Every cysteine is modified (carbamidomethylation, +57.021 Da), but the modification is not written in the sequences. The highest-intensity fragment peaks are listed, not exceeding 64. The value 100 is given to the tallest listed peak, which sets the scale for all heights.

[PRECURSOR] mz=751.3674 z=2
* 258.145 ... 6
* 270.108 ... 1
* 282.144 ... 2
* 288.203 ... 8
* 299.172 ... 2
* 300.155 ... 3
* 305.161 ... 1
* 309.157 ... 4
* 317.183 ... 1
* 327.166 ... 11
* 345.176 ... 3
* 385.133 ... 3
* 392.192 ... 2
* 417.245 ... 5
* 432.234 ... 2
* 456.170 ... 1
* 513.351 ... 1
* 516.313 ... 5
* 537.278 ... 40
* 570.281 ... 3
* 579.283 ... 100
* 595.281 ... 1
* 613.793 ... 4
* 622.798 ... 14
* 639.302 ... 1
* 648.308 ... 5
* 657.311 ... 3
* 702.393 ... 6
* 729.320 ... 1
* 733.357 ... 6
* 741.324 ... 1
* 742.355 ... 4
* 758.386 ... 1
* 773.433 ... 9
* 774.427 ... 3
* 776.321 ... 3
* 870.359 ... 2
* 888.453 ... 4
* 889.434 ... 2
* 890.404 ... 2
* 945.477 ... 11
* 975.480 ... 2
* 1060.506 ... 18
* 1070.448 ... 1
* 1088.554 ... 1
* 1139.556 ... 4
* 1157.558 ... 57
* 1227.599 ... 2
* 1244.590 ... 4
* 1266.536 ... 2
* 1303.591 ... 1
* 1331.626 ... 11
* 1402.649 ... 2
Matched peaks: 579.283 (y10(2+)) | 1157.558 (y10) | 1060.506 (y9) | 622.798 (y11(2+)) | 327.166 (b4-H2O) | 1331.626 (y12) | 945.477 (y8) | 773.433 (y6) | 288.203 (y2) | 258.145 (b3) | 702.393 (y5) | 417.245 (y3) | 516.313 (y4) | 1244.590 (y11) | 613.793 (y11-H2O(2+)) | 888.453 (y7) | 742.355 (precursor-H2O(2+)) | 1139.556 (y10-H2O) | 385.133 (int(PN[Deamidated]GD)) | 570.281 (y10-H2O(2+)) | 657.311 (y12-H2O(2+)) | 345.176 (b4) | 1402.649 (y13) | 317.183 (a4) | 270.108 (int(PN[Deamidated]G)) | 456.170 (int(PN[Deamidated]GDA))
Possible identities:
1. VASSPN[Deamidated]GDAWVEIR 0.99
Mods: deamidation on N6 | Formula: C65H100N18O23 | Precursor error: -0.4 ppm | Explained intensity: 76% | Bond coverage: 12 of 13

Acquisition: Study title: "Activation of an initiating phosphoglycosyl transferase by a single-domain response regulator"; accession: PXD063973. The sample was sourced from Myxococcus xanthus DK 1622. Experimental condition: strain: DK1622 background; material: cells. The peptides come from proteins digested with trypsin. The mass spectrometer used was Orbitrap Exploris 480, with HCD as the fragmentation method.